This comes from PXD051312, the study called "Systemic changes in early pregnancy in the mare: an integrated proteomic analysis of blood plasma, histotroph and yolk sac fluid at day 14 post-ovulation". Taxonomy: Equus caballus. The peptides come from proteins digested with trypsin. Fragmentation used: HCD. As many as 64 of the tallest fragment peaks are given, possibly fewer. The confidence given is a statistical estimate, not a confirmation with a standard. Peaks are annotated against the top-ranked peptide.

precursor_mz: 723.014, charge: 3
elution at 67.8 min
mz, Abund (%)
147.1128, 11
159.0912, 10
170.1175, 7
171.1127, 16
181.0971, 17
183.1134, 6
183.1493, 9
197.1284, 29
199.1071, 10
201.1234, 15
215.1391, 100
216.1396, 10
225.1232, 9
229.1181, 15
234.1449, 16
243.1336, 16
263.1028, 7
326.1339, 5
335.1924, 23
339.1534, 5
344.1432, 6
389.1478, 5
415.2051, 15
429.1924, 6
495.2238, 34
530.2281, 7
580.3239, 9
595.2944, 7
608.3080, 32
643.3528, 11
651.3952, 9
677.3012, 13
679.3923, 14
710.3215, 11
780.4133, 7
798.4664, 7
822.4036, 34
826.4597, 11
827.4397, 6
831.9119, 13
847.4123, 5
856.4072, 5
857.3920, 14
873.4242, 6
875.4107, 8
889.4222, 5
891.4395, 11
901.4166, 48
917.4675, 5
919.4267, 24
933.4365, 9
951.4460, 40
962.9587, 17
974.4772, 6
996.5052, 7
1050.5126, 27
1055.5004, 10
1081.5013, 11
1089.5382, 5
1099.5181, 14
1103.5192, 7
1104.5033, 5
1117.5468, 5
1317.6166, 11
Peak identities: 147.1128 (y1 +K) | 234.1449 (y2 +S) | 335.1924 (y3 +T) | 495.2238 (y4 +C[Carbamidomethyl]) | 608.3080 (y5 +L) | 822.4036 (y7 +VD) | 951.4460 (y8 +E) | 1050.5126 (y9 +V) | 831.9119 (y15^2) | 889.4222 (y16^2 +D) | 962.9587 (y17^2 +F) | 243.1336 (b2 +EI) | 919.4267 (b8) | 933.4365 (y8-18) | 225.1232 (b2-18) | 901.4166 (b8-18) | 1099.5181 (b10-18) | 215.1391 (a2) | 171.1127 (int. PT-28) | 181.0971 (int. PT-18) | 183.1134 (int. TV-18) | 199.1071 (int. PT) | 201.1234 (int. TV) | 229.1181 (int. VE) | 263.1028 (int. FD) | 326.1339 (int. EVD-18) | 344.1432 (int. EVD) | 389.1478 (int. DLC[Carbamidomethyl]) | 415.2051 (int. SRGN)
Possible sequences:
* EIFDSRGNPTVEVDLC[Carbamidomethyl]TSK 99%
Modified residues: carbamidomethylation on C16; Calculated monoisotopic mass: 2166.0263 Da; Explained intensity: 66%; Measured neutral mass: 2166.020 Da; Order not shown by the fragments: E1-I2, S5-N8, P9-T10, V13-D14